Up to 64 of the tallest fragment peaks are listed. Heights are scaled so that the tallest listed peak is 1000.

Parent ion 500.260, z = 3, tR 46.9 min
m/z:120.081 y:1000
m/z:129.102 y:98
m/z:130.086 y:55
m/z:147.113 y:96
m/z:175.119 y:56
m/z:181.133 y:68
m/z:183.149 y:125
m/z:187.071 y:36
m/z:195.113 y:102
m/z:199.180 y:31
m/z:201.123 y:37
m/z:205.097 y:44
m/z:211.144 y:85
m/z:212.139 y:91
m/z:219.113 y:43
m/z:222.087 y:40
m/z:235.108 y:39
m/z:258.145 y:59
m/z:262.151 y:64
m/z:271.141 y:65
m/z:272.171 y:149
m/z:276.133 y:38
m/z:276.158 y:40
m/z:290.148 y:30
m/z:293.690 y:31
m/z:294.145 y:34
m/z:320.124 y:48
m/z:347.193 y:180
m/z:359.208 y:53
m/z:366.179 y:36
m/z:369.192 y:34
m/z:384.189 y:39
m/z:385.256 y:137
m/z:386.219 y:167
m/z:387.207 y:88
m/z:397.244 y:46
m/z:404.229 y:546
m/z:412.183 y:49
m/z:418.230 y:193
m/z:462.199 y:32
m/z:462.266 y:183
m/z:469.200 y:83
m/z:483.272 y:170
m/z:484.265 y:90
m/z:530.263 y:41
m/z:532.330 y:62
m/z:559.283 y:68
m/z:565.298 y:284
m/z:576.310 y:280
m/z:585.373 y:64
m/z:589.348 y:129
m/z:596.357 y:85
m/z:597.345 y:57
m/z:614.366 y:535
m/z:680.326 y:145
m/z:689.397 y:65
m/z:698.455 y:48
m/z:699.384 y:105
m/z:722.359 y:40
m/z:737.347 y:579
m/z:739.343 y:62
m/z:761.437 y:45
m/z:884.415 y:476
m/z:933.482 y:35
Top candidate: KFQPLFGDFAAEK via the M+1 peak, fairly confident, 90%
Monoisotopic mass: 1496.7664 Da | Bonds covered: 9 of 12 | Protein: Ribosome biogenesis regulatory protein homolog (RRS1, Q15050)
Identified fragments:
147.113  y1
276.158  y2
347.193  y3
418.230  y4
565.298  y5
680.326  y6
737.347  y7
884.415  y8
404.229  b3
614.366  b5
761.437  b6
933.482  b8
129.102  y1-H2O
130.086  y1-NH3
258.145  y2-H2O
386.219  b3-H2O
387.207  b3-NH3
483.272  b4-H2O
596.357  b5-H2O
597.345  b5-NH3
183.149  PL-CO internal
205.097  FG internal
211.144  PL internal
219.113  FA internal
276.133  FQ internal
290.148  FAA internal
320.124  FGD internal
530.263  PLFGD internal
120.081  Imm-F

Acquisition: The sample comes from Homo sapiens. Proteins were proteolysed with trypsin. Peptides were fragmented with HCD.